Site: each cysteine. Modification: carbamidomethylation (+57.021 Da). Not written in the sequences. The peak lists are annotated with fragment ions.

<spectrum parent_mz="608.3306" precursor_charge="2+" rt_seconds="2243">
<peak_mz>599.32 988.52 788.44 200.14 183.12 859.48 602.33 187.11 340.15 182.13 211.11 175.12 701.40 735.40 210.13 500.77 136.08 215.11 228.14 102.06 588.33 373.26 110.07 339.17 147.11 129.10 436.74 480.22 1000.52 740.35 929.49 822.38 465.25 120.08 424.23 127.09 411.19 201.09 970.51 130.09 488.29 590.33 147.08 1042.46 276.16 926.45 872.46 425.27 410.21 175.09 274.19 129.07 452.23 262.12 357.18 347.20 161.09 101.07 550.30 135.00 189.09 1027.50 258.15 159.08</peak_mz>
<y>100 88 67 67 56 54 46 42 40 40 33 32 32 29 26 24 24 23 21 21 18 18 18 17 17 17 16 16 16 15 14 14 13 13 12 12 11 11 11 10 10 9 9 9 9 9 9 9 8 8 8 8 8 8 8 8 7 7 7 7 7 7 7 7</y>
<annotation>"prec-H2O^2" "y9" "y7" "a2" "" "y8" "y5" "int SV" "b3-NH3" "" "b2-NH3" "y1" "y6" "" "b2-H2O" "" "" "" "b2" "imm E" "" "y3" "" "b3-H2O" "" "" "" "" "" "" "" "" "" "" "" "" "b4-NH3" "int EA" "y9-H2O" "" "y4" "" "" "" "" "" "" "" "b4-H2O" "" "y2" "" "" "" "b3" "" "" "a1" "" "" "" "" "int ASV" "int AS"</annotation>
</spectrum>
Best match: QVEASVNDVVR
P(correct): 0.99
Other contenders: none
Modifications: none | Chemical formula: C50H86N16O19 | Precursor mass error: +17.4 ppm | Matched intensity: 59% | Precursor neutral mass: 1214.647 Da
Probable second peptide in the scan: DVAGHFYHLR [z=2] - b2 215.11, y3 425.27, y4 588.33, y5 735.40, y6 872.46, y7 929.49, y8 1000.52

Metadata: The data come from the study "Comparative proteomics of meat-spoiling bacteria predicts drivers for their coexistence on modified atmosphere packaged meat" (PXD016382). Sample conditions: material: bacterial cells; medium: meat simulation medium; time: exponential growth phase. Peptides were generated by digestion with trypsin. The mass spectrometer used was Q Exactive HF-X, with HCD as the fragmentation method.